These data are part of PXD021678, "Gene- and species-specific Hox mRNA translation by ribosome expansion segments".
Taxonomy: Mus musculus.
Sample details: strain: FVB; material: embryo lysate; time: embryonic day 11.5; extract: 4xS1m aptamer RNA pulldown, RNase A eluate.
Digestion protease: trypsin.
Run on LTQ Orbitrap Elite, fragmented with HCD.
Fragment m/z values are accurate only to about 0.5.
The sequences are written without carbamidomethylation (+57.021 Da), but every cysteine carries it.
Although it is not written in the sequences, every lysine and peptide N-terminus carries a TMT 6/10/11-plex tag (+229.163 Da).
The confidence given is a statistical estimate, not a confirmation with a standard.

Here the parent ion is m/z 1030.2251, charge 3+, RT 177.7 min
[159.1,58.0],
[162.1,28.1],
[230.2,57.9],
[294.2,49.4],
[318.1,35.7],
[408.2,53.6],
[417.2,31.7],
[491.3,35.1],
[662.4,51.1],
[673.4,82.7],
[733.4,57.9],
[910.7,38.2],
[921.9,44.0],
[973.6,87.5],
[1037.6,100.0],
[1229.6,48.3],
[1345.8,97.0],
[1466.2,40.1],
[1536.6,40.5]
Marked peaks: {"159.1": "immonium W", "417.2": "y5(2+)", "491.3": "y2", "662.4": "b4", "673.4": "y10(2+)", "733.4": "y4", "1037.6": "b7", "1345.8": "y10"}
Interpretation: M(+15.99)VVSIFDPPVNWLPPGYVVNQDK
Reliability: highly likely
Close rivals: none in contention
Elemental formula: C139[13C]8H224N30[15N]2O38S
Mass error: +0.8 ppm
Matched intensity: 50%
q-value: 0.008
Source protein: Endoribonuclease Dicer (Dicer1, Q8R418)
Organism: Mus musculus
Neutral mass: 3087.653 Da
Residues the ladder does not order: M1-S4, I5-D7, P8-L13, P14-V18, N20-Q21, D22-K23